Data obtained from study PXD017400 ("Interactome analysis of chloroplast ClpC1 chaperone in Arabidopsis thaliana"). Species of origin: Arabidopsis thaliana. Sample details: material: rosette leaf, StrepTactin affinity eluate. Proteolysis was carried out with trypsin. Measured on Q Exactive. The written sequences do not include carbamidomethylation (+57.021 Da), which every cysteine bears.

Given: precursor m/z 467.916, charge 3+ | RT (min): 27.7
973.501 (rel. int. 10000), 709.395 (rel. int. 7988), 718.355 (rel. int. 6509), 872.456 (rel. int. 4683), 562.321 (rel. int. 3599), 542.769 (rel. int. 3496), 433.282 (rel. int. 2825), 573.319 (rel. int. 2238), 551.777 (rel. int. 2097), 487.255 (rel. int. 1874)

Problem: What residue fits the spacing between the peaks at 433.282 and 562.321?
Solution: Gap: 129.039 | Match: glutamate (E) | Residue mass: 129.043

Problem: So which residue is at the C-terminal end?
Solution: Lysine (K).

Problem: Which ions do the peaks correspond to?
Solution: 433.282 -> y4, 562.321 -> y5 +E, 709.395 -> y6 +F, 872.456 -> y7 +Y, 973.501 -> y8 +T, 487.255 -> y8²⁺, 551.777 -> y9²⁺ +E, 542.769 -> y9-H2O²⁺

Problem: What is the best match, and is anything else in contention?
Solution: SLVETYFESAKK 99%

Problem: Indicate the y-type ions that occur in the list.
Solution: y4, y5, y6, y7, y8 and y9.

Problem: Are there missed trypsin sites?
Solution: After K11; 1 in total.

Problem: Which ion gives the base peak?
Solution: Identity of m/z 973.501: y8 - the last 8 residues (TYFESAKK), charge 1+.

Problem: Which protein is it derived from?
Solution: UPF0496 protein At3g28290 (At3g28290, P0DI78), residues 96 to 107 (other genes whose proteins hold it: 3).